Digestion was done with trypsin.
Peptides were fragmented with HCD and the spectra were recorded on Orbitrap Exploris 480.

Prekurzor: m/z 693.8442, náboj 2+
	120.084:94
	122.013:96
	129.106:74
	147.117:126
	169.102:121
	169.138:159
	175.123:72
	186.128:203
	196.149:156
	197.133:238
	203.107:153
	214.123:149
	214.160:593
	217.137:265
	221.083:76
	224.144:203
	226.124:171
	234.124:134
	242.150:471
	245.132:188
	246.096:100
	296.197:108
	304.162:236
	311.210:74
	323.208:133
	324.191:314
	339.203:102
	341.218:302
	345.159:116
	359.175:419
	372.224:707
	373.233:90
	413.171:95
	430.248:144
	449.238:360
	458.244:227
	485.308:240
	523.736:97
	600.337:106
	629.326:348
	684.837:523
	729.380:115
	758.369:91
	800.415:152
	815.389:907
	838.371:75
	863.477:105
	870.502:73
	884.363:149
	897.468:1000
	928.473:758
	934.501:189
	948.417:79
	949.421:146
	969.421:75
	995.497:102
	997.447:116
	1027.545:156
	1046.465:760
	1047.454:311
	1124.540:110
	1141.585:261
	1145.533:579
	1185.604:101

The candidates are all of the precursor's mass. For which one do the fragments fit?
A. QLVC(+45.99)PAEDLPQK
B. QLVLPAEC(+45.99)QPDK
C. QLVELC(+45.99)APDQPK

QLVC(+45.99)PAEDLPQK (A). Series b and y, matched ions: 12 for A, 5 for B and 6 for C.

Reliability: high
Peak labels: 372.22 [y3 +PQK]; 485.31 [y4 +L]; 600.34 [y5 +D]; 729.38 [y6 +E]; 800.42 [y7 +A]; 897.47 [y8 +P]; 449.24 [y8++]; 1046.47 [y9 +C(+45.99)]; 523.74 [y9++]; 1145.53 [y10 +V]; 242.15 [b2 +QL]; 341.22 [b3 +V]; 323.21 [b3-H2O]; 324.19 [b3-NH3]; 884.36 [b8-H2O]; 997.45 [b9-H2O]; 684.84 [parent-H2O++]; 339.20 [internal LPQ]
Probably mixed in: IMNVIGEPIDER/2 at m/z 693.36, with 245.13 [b2]; 304.16 [y2]; 359.18 [b3]; 458.24 [b4]; 629.33 [y5]; 758.37 [y6]; 815.39 [y7]; 928.47 [y8]; 1027.55 [y9]; 1141.59 [y10]